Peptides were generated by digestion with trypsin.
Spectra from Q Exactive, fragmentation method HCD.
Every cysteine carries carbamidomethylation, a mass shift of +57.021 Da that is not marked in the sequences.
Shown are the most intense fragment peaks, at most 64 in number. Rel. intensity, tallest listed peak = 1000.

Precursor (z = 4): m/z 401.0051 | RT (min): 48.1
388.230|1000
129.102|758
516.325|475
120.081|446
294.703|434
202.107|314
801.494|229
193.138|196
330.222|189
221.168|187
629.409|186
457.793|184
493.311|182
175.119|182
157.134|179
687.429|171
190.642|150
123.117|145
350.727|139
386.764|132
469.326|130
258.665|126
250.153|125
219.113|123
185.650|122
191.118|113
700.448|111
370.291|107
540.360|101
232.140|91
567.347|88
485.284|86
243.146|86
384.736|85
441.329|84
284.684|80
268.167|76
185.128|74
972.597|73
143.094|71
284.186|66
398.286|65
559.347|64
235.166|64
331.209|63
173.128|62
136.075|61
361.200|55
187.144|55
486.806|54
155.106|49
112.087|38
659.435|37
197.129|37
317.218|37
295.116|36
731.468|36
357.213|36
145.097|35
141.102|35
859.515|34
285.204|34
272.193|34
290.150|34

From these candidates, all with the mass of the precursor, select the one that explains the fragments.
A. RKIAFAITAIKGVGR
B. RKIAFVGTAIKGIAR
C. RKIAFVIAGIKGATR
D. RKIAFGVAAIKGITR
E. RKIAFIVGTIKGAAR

A, peptide RKIAFAITAIKGVGR. Compare the matched b and y ions: 19 for A, 6 for B, 6 for C, 6 for D and 6 for E.

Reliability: firm
Peak annotations:
| m/z | ion |
|---|---|
| 388.230 | y4 |
| 516.325 | y5 |
| 120.081 | immonium F |
| 801.494 | y8 |
| 629.409 | y6 |
| 457.793 | y9²⁺ |
| 493.311 | y10²⁺ |
| 175.119 | y1 |
| 157.134 | int IA-CO |
| 687.429 | b6 |
| 190.642 | b3-H2O²⁺ |
| 350.727 | y7²⁺ |
| 469.326 | b4 |
| 258.665 | y5²⁺ |
| 250.153 | y5-NH3²⁺ |
| 219.113 | int AF |
| 191.118 | int AF-CO |
| 700.448 | y7 |
| 370.291 | a3 |
| 232.140 | y2 |
| 441.329 | a4 |
| 185.128 | int IA |
| 972.597 | b9 |
| 398.286 | b3 |
| 235.166 | b4²⁺ |
| 331.209 | y3 |
| 486.806 | b9²⁺ |
| 112.087 | immonium R-NH3 |
| 659.435 | a6 |
| 357.213 | int AITA |
| 285.204 | b2 |
| 290.150 | int AFA |